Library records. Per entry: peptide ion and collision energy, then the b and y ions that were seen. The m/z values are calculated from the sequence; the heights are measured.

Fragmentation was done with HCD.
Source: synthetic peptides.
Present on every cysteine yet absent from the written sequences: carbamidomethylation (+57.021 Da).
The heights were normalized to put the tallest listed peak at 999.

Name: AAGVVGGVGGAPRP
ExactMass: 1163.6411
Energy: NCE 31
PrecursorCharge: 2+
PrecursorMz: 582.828
m_z: [116.071, 143.081, 200.103, 299.171, 369.224, 398.240, 455.261, 497.283, 554.305, 653.373, 710.394, 767.416, 866.484, 1022.574]
I: [320, 100, 260, 420, 70, 50, 40, 60, 350, 100, 270, 999, 909, 70]
annotation: ["y1", "b2", "b3", "b4", "y3", "b5", "b6", "y5", "y6", "y7", "y8", "y9", "y10", "y12"]

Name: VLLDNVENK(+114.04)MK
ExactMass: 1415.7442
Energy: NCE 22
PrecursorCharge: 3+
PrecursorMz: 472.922
m_z: [147.113, 213.160, 278.153, 326.244, 488.748, 520.291, 546.261, 555.314, 602.803, 634.334, 654.382, 659.345, 763.377, 976.488]
I: [100, 490, 90, 310, 80, 50, 120, 210, 999, 420, 110, 440, 340, 50]
annotation: ["y1", "b2", "y2", "b3", "y7^2", "y3", "y8^2", "b5", "y9^2", "y4", "b6", "y10^2", "y5", "y7"]

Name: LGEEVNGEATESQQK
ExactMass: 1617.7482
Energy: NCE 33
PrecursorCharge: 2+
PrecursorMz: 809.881
m_z: [147.113, 171.113, 275.171, 300.155, 403.230, 429.198, 490.262, 528.266, 619.305, 642.309, 699.331, 720.352, 791.389, 920.432, 977.453, 1091.496, 1190.565, 1319.607, 1505.671]
I: [110, 270, 130, 340, 70, 490, 400, 110, 180, 50, 40, 360, 559, 190, 689, 999, 340, 100, 40]
annotation: ["y1", "b2", "y2", "b3", "y3", "b4", "y4", "b5", "y5", "b6", "b7", "y6", "y7", "y8", "y9", "y10", "y11", "y12", "y14"]